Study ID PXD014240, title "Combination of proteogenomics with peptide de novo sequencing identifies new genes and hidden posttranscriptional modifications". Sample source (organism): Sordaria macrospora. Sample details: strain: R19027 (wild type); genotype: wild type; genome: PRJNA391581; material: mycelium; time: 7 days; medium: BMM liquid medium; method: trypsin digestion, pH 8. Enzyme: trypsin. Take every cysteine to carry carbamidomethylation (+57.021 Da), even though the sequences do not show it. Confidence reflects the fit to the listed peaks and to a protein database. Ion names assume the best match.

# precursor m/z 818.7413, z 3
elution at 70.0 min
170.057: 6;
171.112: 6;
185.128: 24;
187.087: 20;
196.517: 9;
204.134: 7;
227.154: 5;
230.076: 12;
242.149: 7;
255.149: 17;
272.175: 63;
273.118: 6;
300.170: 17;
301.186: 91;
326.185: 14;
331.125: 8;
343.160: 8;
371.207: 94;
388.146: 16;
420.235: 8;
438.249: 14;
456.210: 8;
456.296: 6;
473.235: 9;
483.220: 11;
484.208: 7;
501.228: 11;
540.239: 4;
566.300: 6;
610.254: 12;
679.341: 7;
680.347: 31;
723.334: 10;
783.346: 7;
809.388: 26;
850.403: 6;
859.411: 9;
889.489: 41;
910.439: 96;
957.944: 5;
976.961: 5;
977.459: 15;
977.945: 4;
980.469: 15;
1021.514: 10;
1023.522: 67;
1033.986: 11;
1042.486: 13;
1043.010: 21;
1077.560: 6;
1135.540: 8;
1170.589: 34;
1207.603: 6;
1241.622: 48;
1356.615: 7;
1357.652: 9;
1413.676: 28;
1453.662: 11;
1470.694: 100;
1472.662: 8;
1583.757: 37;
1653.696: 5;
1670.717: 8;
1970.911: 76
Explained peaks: 171.112 internal IG | 185.128 b2 | 204.134 y2 | 230.076 internal ND | 272.175 internal LW-CO | 273.118 internal GTN | 300.170 internal LW | 301.186 y3 | 331.125 internal TND | 343.160 internal NDL | 371.207 b3 | 388.146 internal GTND | 420.235 y4-H2O | 438.249 y4 | 566.300 y5 | 680.347 y6 | 809.388 y7 | 910.439 y8 | 976.961 y19-H2O(2+) | 977.459 y19-NH3(2+) | 1023.522 y9 | 1033.986 y20-NH3(2+) | 1135.540 y21(2+) | 1170.589 y10 | 1241.622 y11 | 1413.676 y13 | 1453.662 y14-NH3 | 1470.694 y14 | 1583.757 y15 | 1970.911 y19
Peptide matches:
1) ALWIGTNDLGGDAFLTENQHPGK 0.99
Chemical formula: C109H164N30O35
Mass error: +1.8 ppm
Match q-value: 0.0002
Specificity: one end was not made by the enzyme
Order taken from the database: A1-L2, G5-D8, G11-D12, G22-K23